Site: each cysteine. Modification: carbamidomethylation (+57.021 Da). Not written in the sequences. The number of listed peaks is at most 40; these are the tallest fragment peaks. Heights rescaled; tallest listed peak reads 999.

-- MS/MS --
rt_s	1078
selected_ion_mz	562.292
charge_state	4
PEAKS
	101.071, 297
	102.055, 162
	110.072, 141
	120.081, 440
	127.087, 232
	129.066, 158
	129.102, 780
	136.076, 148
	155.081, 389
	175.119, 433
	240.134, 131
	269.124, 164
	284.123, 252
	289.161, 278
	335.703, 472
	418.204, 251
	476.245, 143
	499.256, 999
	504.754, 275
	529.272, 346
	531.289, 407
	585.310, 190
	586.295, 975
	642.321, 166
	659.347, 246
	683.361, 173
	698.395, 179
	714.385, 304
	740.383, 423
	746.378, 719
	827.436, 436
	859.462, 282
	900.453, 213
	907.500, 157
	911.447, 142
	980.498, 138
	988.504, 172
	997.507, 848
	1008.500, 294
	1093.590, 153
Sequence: GAPGFRGPAGPNGIPGEKGPAGER
ID confidence: high, 90%
Modified residues: none | Elemental formula: C97H152N32O30 | Theoretical neutral mass: 2245.1352 Da | Share of listed intensity explained: 51% | Backbone bonds with an ion: 8 of 23 | From protein: Collagen alpha-1(III) chain (COL3A1, P02461) | Organism: Homo sapiens | Observed mass: 2245.139 Da
Labelled peaks: 101.071 a2 | 102.055 Imm-E | 120.081 Imm-F | 127.087 internal PG-CO | 129.066 b2 | 155.081 internal PG | 175.119 y1 | 269.124 internal GPN | 284.123 internal PGE | 499.256 y10++ | 529.272 y5 | 586.295 y6 | 714.385 y7 | 740.383 b8 | 900.453 y9 | 997.507 y10

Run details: Material from Homo sapiens was analysed. Sample conditions: strain: normal human dermal fibroblasts (primary); material: cell culture supernatant (secreted proteins); treatment: untreated control; method: label-free DDA, Q Exactive. Protease for the digest: trypsin. For these spectra the fragmentation method was HCD.